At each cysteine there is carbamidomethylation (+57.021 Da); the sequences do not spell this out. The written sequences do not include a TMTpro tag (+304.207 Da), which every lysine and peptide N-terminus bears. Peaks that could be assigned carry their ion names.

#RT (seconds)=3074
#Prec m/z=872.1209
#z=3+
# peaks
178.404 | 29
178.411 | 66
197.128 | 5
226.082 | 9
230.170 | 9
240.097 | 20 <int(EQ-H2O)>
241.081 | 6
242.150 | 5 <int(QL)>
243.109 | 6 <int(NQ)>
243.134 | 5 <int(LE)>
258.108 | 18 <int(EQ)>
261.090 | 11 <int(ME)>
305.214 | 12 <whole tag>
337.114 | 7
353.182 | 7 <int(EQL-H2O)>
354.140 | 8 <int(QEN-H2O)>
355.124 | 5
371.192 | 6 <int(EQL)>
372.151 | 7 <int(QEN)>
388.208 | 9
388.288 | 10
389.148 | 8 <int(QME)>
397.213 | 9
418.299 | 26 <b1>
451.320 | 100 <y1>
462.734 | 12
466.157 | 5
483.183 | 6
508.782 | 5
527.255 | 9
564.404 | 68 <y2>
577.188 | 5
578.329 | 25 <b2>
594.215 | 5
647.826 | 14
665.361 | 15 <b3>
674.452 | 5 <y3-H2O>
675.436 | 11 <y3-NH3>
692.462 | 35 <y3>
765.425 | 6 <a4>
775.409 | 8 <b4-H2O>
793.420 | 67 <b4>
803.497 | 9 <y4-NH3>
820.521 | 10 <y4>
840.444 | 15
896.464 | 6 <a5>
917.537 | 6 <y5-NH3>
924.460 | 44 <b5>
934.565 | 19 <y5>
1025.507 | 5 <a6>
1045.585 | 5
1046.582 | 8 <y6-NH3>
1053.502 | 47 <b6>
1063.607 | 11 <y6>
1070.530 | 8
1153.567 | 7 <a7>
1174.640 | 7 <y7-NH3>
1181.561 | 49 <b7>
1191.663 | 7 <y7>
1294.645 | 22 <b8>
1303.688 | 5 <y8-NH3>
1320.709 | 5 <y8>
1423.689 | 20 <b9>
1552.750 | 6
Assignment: LCSQMEQLEQENQQLK
Certainty: very strong, 99%
Lower-ranked matches: none in contention
PTMs: only the fixed ones | Monoisotopic mass: 2613.3388 Da | Share of listed intensity explained: 75% | Cleavages seen: 15 of 15 | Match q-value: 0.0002 | Precursor neutral mass: 2613.341 Da

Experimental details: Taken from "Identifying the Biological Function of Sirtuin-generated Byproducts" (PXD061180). The sample under study is from Homo sapiens. Sample conditions: strain: HCT116; material: cell lysate; extract: soluble fraction after 48-58 °C heat gradient; multiplexed treatments: water control, O-acetyl-ADP-ribose, ADP-ribose, nicotinamide, NAD, AMP (1 mM each). Enzyme: trypsin. Spectra from Orbitrap Fusion Lumos, fragmentation method HCD.